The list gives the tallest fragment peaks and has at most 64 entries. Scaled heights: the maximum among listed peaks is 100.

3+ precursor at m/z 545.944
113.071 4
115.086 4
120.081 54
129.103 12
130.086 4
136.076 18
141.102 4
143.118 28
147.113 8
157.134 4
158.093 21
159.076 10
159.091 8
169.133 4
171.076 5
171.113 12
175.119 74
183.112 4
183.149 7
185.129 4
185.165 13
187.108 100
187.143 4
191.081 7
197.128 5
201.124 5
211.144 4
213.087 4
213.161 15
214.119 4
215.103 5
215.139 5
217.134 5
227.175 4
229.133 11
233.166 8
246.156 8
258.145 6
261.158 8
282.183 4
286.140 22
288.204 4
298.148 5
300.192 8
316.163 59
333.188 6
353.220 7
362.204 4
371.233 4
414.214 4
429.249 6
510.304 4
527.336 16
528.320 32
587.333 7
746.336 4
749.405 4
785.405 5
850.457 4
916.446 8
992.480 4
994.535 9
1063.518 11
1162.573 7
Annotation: 187.108 is y2, 120.081 is immonium F, 143.118 is a2, 136.076 is immonium Y, 171.113 is b2, 1063.518 is b9, 916.446 is b8, 1162.573 is b10, 785.405 is b7, 414.214 is YLH internal
Proposed peptide: AVNSYLHMFVSTVPA
Probability correct: 0.90
Formula: C75H114N18O21S
Monoisotopic mass: 1634.8127 Da
Share of listed intensity explained: 33%
Backbone bonds with an ion: 6 of 14
From protein: Multifunctional cyclase-dehydratase-3-O-methyl transferase TcmN (tcmN1, A0ABY3YTA2)
Protein positions: 331-345
Residues whose order the peaks leave open: A1-V2, N3-H7, S11-V13, P14-A15

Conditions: Sample organism: Streptomyces rimosus subsp. rimosus. Recorded for this sample: material: cells. Digestion of the proteins employed trypsin. The data come from Q Exactive HF. Processing: isotope clusters collapsed and converted to charge 1; other peaks left as measured.